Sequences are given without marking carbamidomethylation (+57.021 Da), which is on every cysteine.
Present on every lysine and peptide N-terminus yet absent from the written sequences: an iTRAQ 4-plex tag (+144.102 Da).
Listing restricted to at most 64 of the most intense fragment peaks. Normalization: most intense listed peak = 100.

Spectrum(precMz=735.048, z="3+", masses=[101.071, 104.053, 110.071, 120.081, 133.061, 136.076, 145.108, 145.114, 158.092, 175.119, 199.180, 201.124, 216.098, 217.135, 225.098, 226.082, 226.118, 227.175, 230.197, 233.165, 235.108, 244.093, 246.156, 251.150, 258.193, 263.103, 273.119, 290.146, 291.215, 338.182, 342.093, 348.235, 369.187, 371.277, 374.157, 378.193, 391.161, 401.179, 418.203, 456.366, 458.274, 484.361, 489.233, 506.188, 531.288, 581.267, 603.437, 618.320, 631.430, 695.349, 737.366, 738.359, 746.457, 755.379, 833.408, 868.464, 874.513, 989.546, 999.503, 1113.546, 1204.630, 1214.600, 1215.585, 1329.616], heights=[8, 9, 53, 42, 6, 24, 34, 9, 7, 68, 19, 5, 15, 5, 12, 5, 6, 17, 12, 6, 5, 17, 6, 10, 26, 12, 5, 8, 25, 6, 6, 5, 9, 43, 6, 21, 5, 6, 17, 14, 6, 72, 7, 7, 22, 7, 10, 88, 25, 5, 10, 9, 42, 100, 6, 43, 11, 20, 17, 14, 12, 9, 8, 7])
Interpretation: ILLFDQDTNMLHSIQDR
Certainty: 99%
Mods: only the fixed ones | Molecular formula: C93[13C]3H155N26[15N]O30S | Share of listed intensity explained: 87% | Bond coverage: 16 of 16 | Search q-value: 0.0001 | Source protein: Epididymis-specific alpha-mannosidase (Man2b2, O54782) | Residues: 601-617 | Protein's organism: Mus musculus | Observed mass: 2202.122 Da | Termini: one end was not made by the enzyme
Matched peaks: imm Q 101.07; imm M 104.05; imm H 110.07; imm F 120.08; intact tag 145.11; y1-17 158.09; y1 175.12; internal-LL-28 199.18; internal-SI 201.12; internal-TN 216.10; internal-HS 225.10; internal-LL 227.18; a1 230.20; internal-FD-28 235.11; internal-DQ 244.09; internal-LH 251.15; b1 258.19; internal-FD 263.10; y2-17 273.12; y2 290.15; internal-LHS 338.18; y6-18^2+ 369.19; b2 371.28; y6^2+ 378.19; internal-FDQ 391.16; y3-17 401.18; y3 418.20; a3 456.37; b3 484.36; internal-FDQD 506.19; y4 531.29; a4 603.44; y5 618.32; b4 631.43; y6-18 737.37; y6-17 738.36; b5 746.46; y6 755.38; y7 868.46; b6 874.51; b7 989.55; y8 999.50; y9 1113.55; b9 1204.63; y10 1214.60; y11 1329.62

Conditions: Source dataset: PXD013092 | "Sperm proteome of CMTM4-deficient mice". Taxonomy: Mus musculus. Conditions of this sample: material: sperm; itraq mix: Cmtm4 knockout and wild type. Enzyme used for proteolysis: trypsin. The spectra were recorded on Q Exactive.